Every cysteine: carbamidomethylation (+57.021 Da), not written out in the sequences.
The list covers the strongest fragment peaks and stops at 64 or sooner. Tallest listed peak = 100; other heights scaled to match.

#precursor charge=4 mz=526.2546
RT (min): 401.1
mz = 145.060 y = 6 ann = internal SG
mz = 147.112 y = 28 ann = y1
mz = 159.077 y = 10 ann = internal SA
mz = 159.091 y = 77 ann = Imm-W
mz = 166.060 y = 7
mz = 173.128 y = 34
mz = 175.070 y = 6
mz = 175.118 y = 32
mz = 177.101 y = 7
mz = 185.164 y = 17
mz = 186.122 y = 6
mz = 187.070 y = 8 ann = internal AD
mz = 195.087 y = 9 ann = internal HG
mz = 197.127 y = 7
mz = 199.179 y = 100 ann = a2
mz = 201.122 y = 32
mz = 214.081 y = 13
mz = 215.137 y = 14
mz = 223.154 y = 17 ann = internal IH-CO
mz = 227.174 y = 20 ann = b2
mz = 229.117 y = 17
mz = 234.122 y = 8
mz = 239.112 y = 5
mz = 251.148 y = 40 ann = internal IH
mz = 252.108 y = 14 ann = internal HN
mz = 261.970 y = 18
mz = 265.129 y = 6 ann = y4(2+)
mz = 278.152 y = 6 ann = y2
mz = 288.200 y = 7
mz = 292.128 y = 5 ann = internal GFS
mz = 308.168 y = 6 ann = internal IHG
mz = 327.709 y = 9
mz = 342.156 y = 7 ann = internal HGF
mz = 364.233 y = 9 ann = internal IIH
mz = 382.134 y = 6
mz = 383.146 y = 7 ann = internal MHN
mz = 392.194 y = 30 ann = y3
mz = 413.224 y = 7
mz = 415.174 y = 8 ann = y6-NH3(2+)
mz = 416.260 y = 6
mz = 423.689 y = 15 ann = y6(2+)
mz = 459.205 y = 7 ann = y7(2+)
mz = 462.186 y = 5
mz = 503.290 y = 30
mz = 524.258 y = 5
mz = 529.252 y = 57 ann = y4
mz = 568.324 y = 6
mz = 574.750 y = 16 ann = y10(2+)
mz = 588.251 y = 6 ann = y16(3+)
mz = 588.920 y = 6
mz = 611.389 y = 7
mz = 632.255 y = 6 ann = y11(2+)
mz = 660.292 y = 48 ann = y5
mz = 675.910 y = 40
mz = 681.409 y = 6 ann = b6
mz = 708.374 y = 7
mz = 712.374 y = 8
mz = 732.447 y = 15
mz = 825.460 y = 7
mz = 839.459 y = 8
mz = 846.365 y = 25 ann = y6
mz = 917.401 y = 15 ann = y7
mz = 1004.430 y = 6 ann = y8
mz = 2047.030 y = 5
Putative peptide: IIIHGFSADSGSAWMHNMK - almost certain, 99%
Mods: none
Monoisotopic mass: 2100.9874 Da
Precursor error: +0.9 ppm
Share of listed intensity explained: 60%

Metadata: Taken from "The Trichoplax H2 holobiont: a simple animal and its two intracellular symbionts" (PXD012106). Sample: Trichoplax sp. H2. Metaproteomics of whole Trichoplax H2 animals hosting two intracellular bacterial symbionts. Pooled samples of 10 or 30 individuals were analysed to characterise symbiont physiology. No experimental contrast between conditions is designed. Conditions of this sample: material: whole animals. Cleavage enzyme: trypsin. Fragmentation: HCD; instrument: Q Exactive.